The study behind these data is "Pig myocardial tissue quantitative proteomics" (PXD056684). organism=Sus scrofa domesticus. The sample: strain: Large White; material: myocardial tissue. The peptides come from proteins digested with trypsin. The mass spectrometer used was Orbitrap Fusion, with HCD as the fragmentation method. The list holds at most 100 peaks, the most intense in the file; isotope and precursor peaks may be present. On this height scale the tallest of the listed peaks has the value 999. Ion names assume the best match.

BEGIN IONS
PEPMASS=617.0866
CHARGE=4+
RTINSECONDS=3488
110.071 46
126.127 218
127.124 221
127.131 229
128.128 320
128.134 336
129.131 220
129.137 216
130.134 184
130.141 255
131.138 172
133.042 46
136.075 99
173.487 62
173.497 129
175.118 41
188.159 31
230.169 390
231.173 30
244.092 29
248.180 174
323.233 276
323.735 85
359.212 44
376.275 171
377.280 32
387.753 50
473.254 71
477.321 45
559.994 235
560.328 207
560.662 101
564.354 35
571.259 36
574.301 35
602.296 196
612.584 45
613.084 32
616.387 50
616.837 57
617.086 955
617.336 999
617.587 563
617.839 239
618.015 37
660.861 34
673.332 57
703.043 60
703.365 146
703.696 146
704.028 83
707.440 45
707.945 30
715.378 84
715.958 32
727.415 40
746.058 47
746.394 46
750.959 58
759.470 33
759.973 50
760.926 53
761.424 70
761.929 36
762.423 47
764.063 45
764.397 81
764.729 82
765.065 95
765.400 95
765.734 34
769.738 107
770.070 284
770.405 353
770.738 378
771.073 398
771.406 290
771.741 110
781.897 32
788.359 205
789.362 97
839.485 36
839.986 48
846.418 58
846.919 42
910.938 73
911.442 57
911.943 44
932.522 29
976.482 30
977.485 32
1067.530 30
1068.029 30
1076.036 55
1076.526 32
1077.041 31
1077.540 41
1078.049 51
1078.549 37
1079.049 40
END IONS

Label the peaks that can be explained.
376.275	y1 +K[+229.1629]
323.233	y3²⁺ +LR
387.753	y4²⁺ +E
715.958	y8²⁺
759.470	y9²⁺ +S
839.485	y10²⁺ +C[+57.0215]
559.994	y10³⁺
932.522	y12²⁺ +AD
703.043	y14³⁺ +NE
359.212	b1 +[+229.1629]-E
473.254	b2 +N
602.296	b3 +E
673.332	b4 +A
788.359	b5 +D
781.897	b10²⁺
846.418	b11²⁺ +E
910.938	b12²⁺ +E
707.440	y8-NH3²⁺
750.959	y9-NH3²⁺
574.301	a3
612.584	precursor-H2O⁴⁺
617.086	precursor⁴⁺
133.042	C(cam) immonium
230.169	whole tag
126.127	reporter ion
127.124	reporter ion
127.131	reporter ion
128.128	reporter ion
128.134	reporter ion
129.131	reporter ion
129.137	reporter ion
130.134	reporter ion
130.141	reporter ion
131.138	reporter ion
231.173	whole tag 13C
323.735	y3²⁺ 13C
377.280	y1 13C
560.328	y10³⁺ 13C
560.662	y10³⁺ 13C2
617.336	precursor⁴⁺ 13C
617.587	precursor⁴⁺ 13C2
617.839	precursor⁴⁺ 13C3
707.945	y8-NH3²⁺ 13C
759.973	y9²⁺ 13C
789.362	b5 13C
839.986	y10²⁺ 13C
846.919	b11²⁺ 13C
911.442	b12²⁺ 13C
911.943	b12²⁺ 13C2

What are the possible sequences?
[+229.1629]-ENEADC[+57.0215]SGLK[+229.1629]EELRK[+229.1629]
Conf.: 0.99

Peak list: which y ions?
y1, y3, y4, y8, y9, y10, y12 and y14.